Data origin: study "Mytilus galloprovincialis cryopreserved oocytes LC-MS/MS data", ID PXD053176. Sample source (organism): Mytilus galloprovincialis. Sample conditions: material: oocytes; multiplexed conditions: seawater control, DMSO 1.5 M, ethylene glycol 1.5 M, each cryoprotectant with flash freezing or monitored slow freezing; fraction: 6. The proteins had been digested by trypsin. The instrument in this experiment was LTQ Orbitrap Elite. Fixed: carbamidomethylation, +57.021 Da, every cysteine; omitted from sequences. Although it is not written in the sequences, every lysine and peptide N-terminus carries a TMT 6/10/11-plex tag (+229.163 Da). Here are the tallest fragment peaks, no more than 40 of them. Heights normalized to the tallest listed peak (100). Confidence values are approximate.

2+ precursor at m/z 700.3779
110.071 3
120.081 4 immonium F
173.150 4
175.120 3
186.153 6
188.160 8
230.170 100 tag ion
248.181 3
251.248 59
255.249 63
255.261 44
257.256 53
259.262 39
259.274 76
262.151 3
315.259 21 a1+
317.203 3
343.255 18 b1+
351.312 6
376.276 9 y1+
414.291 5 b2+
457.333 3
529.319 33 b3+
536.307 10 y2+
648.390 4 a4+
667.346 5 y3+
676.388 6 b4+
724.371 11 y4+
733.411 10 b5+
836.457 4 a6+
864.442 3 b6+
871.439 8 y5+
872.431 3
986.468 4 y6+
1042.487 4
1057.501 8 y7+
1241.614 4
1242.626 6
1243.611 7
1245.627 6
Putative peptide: IADFGMCK [secure]
Modified residues: only the fixed ones | Elemental formula: C56[13C]8H104N12[15N]2O16S2 | Calculated monoisotopic mass: 1398.7405 Da | Mass error: +0.5 ppm | Intensity explained: 39% | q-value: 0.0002 | Precursor neutral mass: 1398.741 Da